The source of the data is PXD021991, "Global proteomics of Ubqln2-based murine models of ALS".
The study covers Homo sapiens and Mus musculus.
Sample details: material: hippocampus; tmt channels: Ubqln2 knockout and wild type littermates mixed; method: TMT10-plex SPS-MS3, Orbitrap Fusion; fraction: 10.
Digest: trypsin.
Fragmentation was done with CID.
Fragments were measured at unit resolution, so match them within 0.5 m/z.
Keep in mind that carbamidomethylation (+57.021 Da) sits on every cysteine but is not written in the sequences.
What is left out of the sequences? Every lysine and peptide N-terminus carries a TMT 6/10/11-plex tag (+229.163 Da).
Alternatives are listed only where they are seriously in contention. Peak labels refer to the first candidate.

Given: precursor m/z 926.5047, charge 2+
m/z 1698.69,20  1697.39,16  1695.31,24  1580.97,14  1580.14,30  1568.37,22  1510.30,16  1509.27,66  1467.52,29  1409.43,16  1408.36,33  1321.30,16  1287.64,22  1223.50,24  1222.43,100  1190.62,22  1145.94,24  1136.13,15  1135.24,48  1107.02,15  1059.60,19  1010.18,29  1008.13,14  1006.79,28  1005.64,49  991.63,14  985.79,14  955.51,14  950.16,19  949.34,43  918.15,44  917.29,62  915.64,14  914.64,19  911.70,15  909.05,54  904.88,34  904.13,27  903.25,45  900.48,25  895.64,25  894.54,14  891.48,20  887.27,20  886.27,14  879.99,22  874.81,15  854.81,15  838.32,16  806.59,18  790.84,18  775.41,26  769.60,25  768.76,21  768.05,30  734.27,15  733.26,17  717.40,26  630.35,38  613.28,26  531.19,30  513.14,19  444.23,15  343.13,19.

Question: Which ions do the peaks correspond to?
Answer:
775.41 y6
949.34 y8 +SS
1135.24 y10 +GE
1222.43 y11 +S
1321.30 y12 +V
1408.36 y13 +S
1509.27 y14 +T
343.13 b1 +L
444.23 b2 +T
531.19 b3 +S
630.35 b4 +V
717.40 b5 +S
903.25 b7 +GE
1190.62 b10 +SSL
1467.52 b12 +YN
513.14 b3-H2O
917.29 prec-H2O^2
904.13 b7 13C
950.16 y8 13C
1136.13 y10 13C
1223.50 y11 13C
1409.43 y13 13C
1510.30 y14 13C

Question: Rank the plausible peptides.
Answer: LTSVSGESSLYNLPR, very strong, 99%

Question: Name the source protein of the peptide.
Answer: GRB2-associated-binding protein 1 (Gab1, Q9QYY0, Mus musculus), residues 249 to 263.

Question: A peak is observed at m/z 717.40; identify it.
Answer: What appears at m/z 717.40 is b5, namely the first 5 residues (LTSVS), charge 1+.

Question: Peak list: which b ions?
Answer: b1, b2, b3, b4, b5, b7, b10 and b12.